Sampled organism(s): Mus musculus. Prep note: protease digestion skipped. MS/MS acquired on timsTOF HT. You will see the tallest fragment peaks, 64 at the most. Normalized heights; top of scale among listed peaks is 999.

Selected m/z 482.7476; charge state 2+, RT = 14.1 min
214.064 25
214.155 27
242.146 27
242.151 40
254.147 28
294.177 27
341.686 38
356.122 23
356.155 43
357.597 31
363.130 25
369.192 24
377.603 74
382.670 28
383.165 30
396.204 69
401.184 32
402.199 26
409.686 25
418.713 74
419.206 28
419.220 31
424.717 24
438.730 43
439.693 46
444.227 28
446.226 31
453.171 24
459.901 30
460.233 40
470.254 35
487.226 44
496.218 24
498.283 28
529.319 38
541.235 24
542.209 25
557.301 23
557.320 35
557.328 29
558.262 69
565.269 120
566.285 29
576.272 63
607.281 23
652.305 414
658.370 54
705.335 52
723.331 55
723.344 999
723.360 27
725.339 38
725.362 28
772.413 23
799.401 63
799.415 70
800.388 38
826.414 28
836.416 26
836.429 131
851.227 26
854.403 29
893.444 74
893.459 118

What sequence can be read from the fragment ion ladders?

Precursor m/z 482.7476, charge 2+, neutral mass 963.481 Da.

y ions, from the C-terminus, starting at water plus a proton (19.018):
y ion 565.269: +546.251 = an open gap
y ion 652.305: +87.036 = S
y ion 723.344: +71.039 = A
y ion 836.429: +113.085 = L/I
y ion 893.444: +57.015 = G
From the last y ion to the intact peptide (MH+): 71.04 = A

b ladder, read from the N-terminal end, beginning with a proton (1.007):
b ion 242.151: +241.144 = a gap that may be L/I + Q (this step gives no order)
b ion 799.401: +557.250 = an open gap
(MH+ - H2O) less the final b ion: 147.08 = F

b 799.401 plus y 565.269 differs from the neutral mass plus two protons by 399.17 = an open gap

What the steps support is AGLAS<399.17>F; they leave the rest open. Mass does not tell L from I, so L stands for either.

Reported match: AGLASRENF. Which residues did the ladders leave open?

399.17 Da is REN, whose residues add up to 399.187.
The whole peptide comes to 963.477 Da, against 963.481 measured.

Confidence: very strong, 99%
Fragment assignments: a_3 214.155; b_3 242.151; y_7 2+ 418.713; int(SREN) 487.226; y_4 565.269; y_5 652.305; y_6-H2O 705.335; y_6 723.344; b_8 799.401; y_7 836.429; y_8 893.444